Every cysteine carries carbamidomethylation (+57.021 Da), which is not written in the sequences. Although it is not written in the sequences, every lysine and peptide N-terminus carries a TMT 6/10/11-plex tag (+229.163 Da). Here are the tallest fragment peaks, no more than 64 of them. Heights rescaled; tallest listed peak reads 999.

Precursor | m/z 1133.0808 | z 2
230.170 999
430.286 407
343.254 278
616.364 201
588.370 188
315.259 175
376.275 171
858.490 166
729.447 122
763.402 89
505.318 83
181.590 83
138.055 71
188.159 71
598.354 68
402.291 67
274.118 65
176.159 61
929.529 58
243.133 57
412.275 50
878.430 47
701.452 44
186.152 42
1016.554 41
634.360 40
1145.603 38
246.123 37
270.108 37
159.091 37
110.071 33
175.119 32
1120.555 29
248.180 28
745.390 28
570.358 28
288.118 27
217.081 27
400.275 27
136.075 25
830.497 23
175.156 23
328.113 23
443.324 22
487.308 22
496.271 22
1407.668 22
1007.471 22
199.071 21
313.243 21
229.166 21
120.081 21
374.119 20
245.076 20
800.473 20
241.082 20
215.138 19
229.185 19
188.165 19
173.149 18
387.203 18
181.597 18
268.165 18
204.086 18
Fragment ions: 230.170 is tag ion | 430.286 is b2 | 343.254 is b1 | 616.364 is b3 | 588.370 is a3 | 315.259 is a1 | 376.275 is y1 | 858.490 is b5 | 729.447 is b4 | 763.402 is y4 | 505.318 is y2 | 598.354 is b3-H2O | 402.291 is a2 | 274.118 is internal-SW | 929.529 is b6 | 243.133 is internal-LE | 412.275 is b2-H2O | 878.430 is y5 | 701.452 is a4 | 1016.554 is b7 | 634.360 is y3 | 1145.603 is b8 | 246.123 is internal-SW-CO | 270.108 is internal-EAS-H2O | 159.091 is W immonium | 1120.555 is y7 | 745.390 is y4-H2O | 288.118 is internal-EAS | 217.081 is internal-SE | 830.497 is a5 | 487.308 is y2-H2O | 1407.668 is y10 | 1007.471 is y6 | 199.071 is internal-SE-H2O | 374.119 is internal-EDE | 245.076 is internal-ED | 215.138 is internal-LE-CO | 387.203 is internal-SWL
Interpretation: LSWLEASEIEDEEEK, probability 99%
PTMs: only the fixed ones
Elemental formula: C94[13C]8H159N19[15N]2O36
Share of listed intensity explained: 83%
Observed mass: 2264.147 Da
Stretches of unproven order: none

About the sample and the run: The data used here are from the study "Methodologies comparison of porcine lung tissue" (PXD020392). Sample source (organism): Sus scrofa domesticus. Sample details: material: lung tissue; tmt mix: control and hydrogen sulfide inhalation lung samples; fraction: fraction 4. Digest: trypsin. Instrument: Orbitrap Fusion Lumos, HCD.